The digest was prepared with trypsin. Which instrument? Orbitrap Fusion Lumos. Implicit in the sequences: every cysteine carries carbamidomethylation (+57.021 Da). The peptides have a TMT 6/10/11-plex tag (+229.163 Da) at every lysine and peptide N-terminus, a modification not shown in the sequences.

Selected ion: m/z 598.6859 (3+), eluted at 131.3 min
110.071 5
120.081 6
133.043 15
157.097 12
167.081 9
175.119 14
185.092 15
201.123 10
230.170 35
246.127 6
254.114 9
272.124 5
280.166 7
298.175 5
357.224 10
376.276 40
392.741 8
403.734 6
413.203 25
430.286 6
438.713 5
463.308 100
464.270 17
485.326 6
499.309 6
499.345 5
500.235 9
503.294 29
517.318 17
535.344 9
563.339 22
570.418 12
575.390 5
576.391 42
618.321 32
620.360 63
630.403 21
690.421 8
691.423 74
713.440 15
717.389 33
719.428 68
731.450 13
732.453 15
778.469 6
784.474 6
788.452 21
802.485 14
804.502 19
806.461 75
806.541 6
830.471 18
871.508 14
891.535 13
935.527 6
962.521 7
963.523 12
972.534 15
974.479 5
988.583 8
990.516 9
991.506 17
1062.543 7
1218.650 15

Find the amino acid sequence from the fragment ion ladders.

The 3+ precursor ion, m/z 598.6859, has neutral mass 1793.036 Da.

y-ion series, C-terminus onward, starting at 19.018 (water plus a proton):
y1 376.276: +357.258 = K(+229.16)
y2 463.308: +87.032 = S
y3 576.391: +113.083 = L/I
y4 691.423: +115.032 = D
y5 804.502: +113.079 = L/I
y6 891.535: +87.033 = S
y7 988.583: +97.048 = P
Delta mass, final y ion to intact peptide (MH+): 805.46 = an unassigned stretch

Series: b; read from: N-terminus; start: a proton (1.007):
b2 464.270: +463.263 = a gap that fits A + Y, or F + S, or H + P, after taking off the terminal +229.16 (order open)
b3 563.339: +99.069 = V
b4 620.360: +57.021 = G
b5 719.428: +99.068 = V
b6 806.461: +87.033 = S
b? 1218.650: +412.189 = an unassigned stretch
The whole peptide (MH+ - H2O) lies 557.38 above the last b ion, matching an unassigned stretch

That gives [gap 463.263]VGVSPSLDLSK; these steps do not settle the rest. L = Leu or Ile.

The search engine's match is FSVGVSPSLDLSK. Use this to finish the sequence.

463.263 Da is [+229.1629]-FS, whose residues add up to 463.263.
The peptide's calculated mass is 1793.034 Da.

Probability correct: 99%
Matched peaks:
  120.081 Imm-F
  157.097 int VG
  167.081 int SP-H2O
  185.092 int SP
  201.123 int SL
  230.170 whole tag
  254.114 int SPS-H2O
  272.124 int SPS
  280.166 int PSL-H2O
  298.175 int PSL
  376.276 y(1)
  413.203 int PSLD
  463.308 y(2)
  464.270 b(2)
  535.344 a(3)
  563.339 b(3)
  576.391 y(3)
  620.360 b(4)
  691.423 y(4)
  719.428 b(5)
  778.469 a(6)
  788.452 b(6)-H2O
  804.502 y(5)
  806.461 b(6)
  891.535 y(6)
  972.534 b(8)-H2O
  988.583 y(7)
  1218.650 b(10)